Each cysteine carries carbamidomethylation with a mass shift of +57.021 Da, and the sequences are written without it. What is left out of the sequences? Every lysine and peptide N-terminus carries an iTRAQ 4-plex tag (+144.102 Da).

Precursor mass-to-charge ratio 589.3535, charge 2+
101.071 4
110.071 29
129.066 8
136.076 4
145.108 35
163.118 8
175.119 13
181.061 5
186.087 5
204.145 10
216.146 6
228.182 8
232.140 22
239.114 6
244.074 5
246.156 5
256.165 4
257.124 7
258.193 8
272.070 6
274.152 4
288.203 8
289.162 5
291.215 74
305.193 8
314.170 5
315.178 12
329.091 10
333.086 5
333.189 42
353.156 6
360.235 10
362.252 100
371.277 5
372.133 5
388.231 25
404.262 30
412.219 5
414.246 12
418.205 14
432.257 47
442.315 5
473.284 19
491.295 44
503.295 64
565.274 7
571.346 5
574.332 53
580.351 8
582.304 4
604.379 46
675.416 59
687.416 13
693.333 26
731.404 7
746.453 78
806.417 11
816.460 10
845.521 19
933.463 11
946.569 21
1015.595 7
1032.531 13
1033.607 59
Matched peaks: 145.108 is intact tag, 204.145 is a(1), 232.140 is b(1), 256.165 is int. AAL, 291.215 is y(1), 305.193 is a(2), 314.170 is int. ALE, 315.178 is b(2)-18, 333.189 is b(2), 362.252 is y(2), 404.262 is a(3), 414.246 is b(3)-18, 432.257 is b(3), 473.284 is y(3)-18, 491.295 is y(3), 503.295 is b(4), 574.332 is b(5), 580.351 is parent-18(2+), 604.379 is y(4), 675.416 is y(5), 687.416 is b(6), 746.453 is y(6), 816.460 is b(7), 845.521 is y(7), 946.569 is y(8)
Plausible peptides:
* STVAALEAK | 0.99
Modifications: only the fixed ones
Formula: C46[13C]6H92N12[15N]2O16
Monoisotopic mass: 1176.6958 Da
Error: -2.8 ppm
Matched intensity: 68%
Residues whose order the peaks leave open: none

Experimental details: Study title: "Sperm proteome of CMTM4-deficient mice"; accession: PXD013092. Biological source: Mus musculus. Conditions of this sample: material: sperm; itraq mix: Cmtm4 knockout and wild type. Digestion of the proteins employed trypsin. For these measurements the instrument was Q Exactive.